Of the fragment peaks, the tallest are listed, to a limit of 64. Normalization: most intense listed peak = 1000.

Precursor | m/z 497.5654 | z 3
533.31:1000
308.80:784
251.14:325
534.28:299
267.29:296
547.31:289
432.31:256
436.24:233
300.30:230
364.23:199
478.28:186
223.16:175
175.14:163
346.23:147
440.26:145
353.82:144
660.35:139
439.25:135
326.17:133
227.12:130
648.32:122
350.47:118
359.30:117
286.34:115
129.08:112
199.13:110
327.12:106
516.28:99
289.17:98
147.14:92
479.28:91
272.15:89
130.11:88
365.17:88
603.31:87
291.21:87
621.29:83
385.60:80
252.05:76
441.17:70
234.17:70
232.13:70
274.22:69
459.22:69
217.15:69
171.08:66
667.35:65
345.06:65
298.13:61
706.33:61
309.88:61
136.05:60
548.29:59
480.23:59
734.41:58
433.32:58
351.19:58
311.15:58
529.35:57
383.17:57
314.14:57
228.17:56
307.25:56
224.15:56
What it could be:
  HLLNS(+79.97)PTDPFNR [probable, 90%]
  HLLNSPT(+79.97)DPFNR [unlikely, 10%]
Mods: phosphorylation on S5
Source protein: Ubiquitin conjugation factor E4 B (Ube4b, Q9ES00)
Taxon: Mus musculus
Precursor neutral mass: 1489.674 Da
Order not fixed by the main ion series: H1-L2, S5-T7
What each peak is for the leading candidate:
y4	533.31
b2	251.14
y4 13C	534.28
y4(2+)	267.29
b5-98	547.31
y3	436.24
b3	364.23
b4	478.28
a2	223.16
y1	175.14
b3-18	346.23
y5	648.32
y4-17	516.28
y2	289.17
y2-17	272.15
b5-98(2+)	274.22
b5-98 13C	548.29

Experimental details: The sample material stems from Mus musculus. The instrument was Orbitrap Fusion Lumos. MS2 resolution: low (0.5 m/z tolerance).